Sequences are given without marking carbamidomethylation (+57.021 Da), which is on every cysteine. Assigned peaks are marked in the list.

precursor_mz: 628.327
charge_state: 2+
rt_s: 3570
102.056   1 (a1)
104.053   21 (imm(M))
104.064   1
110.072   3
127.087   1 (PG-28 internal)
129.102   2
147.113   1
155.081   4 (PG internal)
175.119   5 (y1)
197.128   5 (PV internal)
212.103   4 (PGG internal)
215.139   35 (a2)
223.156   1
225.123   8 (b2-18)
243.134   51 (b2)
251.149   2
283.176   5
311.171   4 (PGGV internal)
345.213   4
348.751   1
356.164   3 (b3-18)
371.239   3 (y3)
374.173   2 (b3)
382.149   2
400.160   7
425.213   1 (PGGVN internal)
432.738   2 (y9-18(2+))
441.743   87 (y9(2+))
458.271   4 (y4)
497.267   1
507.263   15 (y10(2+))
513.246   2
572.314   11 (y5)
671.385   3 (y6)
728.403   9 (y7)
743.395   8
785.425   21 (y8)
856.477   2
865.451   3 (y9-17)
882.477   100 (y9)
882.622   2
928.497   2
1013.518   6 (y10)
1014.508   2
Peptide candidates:
- ELMPGGVNSPVR - 99%
Mods: none
Chemical formula: C53H90N16O17S
Share of listed intensity explained: 89%
From protein: glutamate-1-semialdehyde 2,1-aminomutase (MARPO_0094s0038, A0A2R6WG96)
Order not shown by the fragments: E1-L2, P10-V11

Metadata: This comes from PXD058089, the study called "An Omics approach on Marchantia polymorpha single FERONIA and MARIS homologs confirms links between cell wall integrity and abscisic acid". Organism: Marchantia polymorpha. Sample details: run type: fraction series; material: thallus with rhizoids; pooled conditions: Tak-1, Tak-2, Mpfer-1, Mpmri-1; extract: strong cation exchange fractionation; fraction: SCX fraction 7. The digesting enzyme was trypsin. Tandem mass spectra were obtained on Q Exactive Plus by means of HCD fragmentation.